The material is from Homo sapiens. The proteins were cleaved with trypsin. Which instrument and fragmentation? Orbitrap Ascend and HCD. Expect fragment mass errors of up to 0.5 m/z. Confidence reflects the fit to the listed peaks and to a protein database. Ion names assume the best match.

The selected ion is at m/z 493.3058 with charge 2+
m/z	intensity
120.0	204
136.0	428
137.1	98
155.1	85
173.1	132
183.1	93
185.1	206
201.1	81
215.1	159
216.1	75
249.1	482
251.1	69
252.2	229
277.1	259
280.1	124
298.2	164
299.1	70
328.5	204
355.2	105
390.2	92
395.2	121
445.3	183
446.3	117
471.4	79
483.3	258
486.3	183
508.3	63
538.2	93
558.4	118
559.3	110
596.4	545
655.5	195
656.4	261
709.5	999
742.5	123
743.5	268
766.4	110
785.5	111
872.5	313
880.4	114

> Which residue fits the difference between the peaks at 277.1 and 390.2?
Observed difference: 113.1. Matching residue: leucine or isoleucine (L/I). Residue mass: 113.1.

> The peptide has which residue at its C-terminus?
Arginine [R].

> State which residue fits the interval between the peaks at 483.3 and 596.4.
It works out to 113.1, which fits leucine or isoleucine (L/I) (residue mass 113.1).

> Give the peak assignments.
y1 185.1, y2 298.2, y3 355.2, y4 483.3, y5 596.4, y6 709.5, y7 872.5, b2 277.1, b3 390.2, y2-18 280.1, a2 249.1, imm Y 136.0

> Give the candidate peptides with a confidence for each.
LYLLQGIR(+10.01)
ID confidence: 0.99
Not ruled out: none

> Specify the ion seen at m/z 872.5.
The annotation at m/z 872.5 is y7, which stands for the last 7 residues (YLLQGIR), charge 1+.

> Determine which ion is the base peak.
m/z 709.5 is due to y6, that is, the last 6 residues (LLQGIR), charge 1+.